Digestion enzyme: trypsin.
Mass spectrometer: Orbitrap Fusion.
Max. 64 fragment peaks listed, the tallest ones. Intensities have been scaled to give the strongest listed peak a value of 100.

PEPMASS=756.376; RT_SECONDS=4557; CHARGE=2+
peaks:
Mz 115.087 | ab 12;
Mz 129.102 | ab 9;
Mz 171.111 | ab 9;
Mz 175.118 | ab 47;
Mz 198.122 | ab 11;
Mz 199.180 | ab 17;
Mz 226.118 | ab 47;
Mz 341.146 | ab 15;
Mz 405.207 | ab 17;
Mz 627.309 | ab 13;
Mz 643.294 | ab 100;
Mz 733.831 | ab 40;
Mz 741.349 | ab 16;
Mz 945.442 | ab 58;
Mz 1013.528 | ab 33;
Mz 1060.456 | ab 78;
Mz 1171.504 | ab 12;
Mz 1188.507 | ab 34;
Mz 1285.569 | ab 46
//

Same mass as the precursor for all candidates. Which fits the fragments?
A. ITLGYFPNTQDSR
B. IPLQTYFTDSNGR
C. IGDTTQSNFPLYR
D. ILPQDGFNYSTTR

D, which is ILPQDGFNYSTTR.

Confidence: 0.99
Assignments:
y11 2+	643.294
y9	1060.456
y8	945.442
y1	175.118
internal PQ	226.118
y11	1285.569
y10	1188.507
a2	199.180
y6	741.349
internal PQD	341.146
y5	627.309
y10-NH3	1171.504
internal PQ-CO	198.122